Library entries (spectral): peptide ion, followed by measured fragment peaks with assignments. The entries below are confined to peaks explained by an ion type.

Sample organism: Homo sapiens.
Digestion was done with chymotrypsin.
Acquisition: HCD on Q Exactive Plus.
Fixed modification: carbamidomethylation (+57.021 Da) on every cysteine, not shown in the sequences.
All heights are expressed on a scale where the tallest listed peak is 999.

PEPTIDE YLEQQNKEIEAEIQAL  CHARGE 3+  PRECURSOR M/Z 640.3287
101.0712 351 Imm-Q
102.0552 203 Imm-E
132.1017 999 y1
136.0755 446 Imm-Y
172.1076 53 QA-CO internal
183.0757 92 EA-H2O internal
200.1025 77 QA internal
201.0866 271 EA internal
203.1387 755 y2
215.1385 78 LE-CO internal
225.1226 88 LE-H2O internal
242.1494 226 IQ internal
243.1315 103 LE internal
249.1592 422 a2
277.1539 295 b2
312.1184 77 EAE-H2O internal
313.1862 124 y3-H2O
314.1682 94 y3-NH3
330.1286 104 EAE internal
331.1969 61 y3
406.1969 112 b3
443.2141 57 EIEA internal
517.2498 140 b8++
534.2543 70 b4
573.7927 101 b9++
629.8040 71 b10-NH3++
638.3140 282 b10++
662.3143 84 b5
665.3194 104 b11-NH3++
673.8315 334 b11++
729.8411 66 b12-NH3++
738.3525 229 b12++
776.3556 74 b6
1033.4918 206 b8
1146.5771 201 b9
1275.6206 120 b10
1346.6534 79 b11
1475.6981 163 b12
Chance of being right: 0.99

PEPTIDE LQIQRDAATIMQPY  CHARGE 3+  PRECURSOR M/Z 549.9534
101.0711 117 Imm-Q
104.0531 219 Imm-M
136.0754 131 Imm-Y
182.0809 172 y1
187.1437 38 TI-CO internal
215.1389 40 TI internal
225.1233 34 b2-NH3
242.1493 154 b2
260.1059 69 MQ internal
279.1333 999 y2
448.7486 35 b8++
490.2679 233 b9-H2O++
499.2740 112 b9++
546.8126 63 b10-H2O++
896.4951 78 b8
979.5308 181 b9-H2O
997.5392 219 b9
1082.6292 52 a10
1110.6211 148 b10
1241.6631 70 b11
Chance of being right: 0.99

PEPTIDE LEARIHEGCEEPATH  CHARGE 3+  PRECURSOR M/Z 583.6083
102.0553 103 Imm-E
110.0716 567 Imm-H
156.0767 999 y1
169.0971 56 PA internal
215.1390 164 a2
239.1154 77 y2-H2O
243.1338 61 b2
251.1500 65 IH internal
257.1249 179 y2
270.1453 76 PAT internal
360.7115 132 b6++
425.2152 319 y4
453.7415 104 b8++
470.2697 49 b4
533.7580 85 b9++
536.2471 67 y5-H2O
577.6030 127 precursor-H2O+++
598.2804 171 b10++
662.8008 324 b11++
711.3254 127 b12++
720.4166 165 b6
746.8447 97 b13++
753.8448 136 y13++
788.3654 77 b14-H2O++
818.3630 73 y14++
849.4589 59 b7
900.3493 84 y8
1324.5861 74 b11
Chance of being right: 0.90